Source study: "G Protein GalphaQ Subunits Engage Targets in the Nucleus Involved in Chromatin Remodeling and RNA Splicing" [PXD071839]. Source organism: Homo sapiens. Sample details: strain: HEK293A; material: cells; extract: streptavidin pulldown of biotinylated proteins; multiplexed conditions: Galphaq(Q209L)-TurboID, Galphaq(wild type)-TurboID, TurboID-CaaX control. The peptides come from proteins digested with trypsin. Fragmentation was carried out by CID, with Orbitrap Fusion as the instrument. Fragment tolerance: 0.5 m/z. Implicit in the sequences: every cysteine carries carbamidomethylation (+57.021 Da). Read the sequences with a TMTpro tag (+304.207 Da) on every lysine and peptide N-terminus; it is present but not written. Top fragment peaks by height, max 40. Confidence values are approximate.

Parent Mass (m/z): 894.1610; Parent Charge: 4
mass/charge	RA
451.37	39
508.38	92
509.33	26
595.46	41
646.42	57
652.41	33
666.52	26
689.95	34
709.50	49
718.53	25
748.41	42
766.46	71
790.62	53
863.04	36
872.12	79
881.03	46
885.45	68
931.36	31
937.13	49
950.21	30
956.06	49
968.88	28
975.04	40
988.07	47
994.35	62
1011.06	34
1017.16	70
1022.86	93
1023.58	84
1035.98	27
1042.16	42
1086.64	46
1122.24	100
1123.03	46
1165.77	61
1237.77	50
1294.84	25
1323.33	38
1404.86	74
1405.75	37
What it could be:
#1 GSHGGGSGFGGESGGSYGGGEEASGSGGGYGGGSGK - very high, 99%
Modifications: only the fixed ones
Monoisotopic mass: 3572.5922 Da
Cleavage: one end was not made by the enzyme
Assigned peaks:
- y1, 451.37
- y2, 508.38
- y2 13C, 509.33
- y3, 595.46
- b12++, 646.42
- y4, 652.41
- y13++, 666.52
- b13++, 689.95
- y5, 709.50
- b14++, 718.53
- y6, 766.46
- b16++, 790.62
- b17++, 872.12
- b22++, 1086.64
- b23++, 1122.24
- b24++, 1165.77
- b26++, 1237.77
- b28++, 1294.84
- b29++, 1323.33
- b30++, 1404.86